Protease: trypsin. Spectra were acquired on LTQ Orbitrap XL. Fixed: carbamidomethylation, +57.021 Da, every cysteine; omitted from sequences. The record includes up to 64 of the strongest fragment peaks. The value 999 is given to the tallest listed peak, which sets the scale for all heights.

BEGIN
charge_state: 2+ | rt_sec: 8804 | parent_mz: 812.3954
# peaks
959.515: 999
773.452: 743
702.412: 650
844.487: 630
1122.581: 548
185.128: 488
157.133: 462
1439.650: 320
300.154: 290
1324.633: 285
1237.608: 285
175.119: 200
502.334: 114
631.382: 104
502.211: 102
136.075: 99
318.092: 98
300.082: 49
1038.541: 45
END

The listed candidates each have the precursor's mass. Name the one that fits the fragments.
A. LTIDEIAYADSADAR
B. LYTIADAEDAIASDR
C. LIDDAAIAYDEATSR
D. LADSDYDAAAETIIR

Select D (LADSDYDAAAETIIR). Matched b and y ions stand at 1 for A, 1 for B, 1 for C and 14 for D.

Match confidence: 0.99
Peaks accounted for: 136.08 imm Y, 157.13 a2, 175.12 y1, 185.13 b2, 300.08 internal DSD-H2O, 300.15 b3, 318.09 internal DSD, 502.21 b5, 502.33 y4, 631.38 y5, 702.41 y6, 773.45 y7, 844.49 y8, 959.52 y9, 1122.58 y10, 1237.61 y11, 1324.63 y12, 1439.65 y13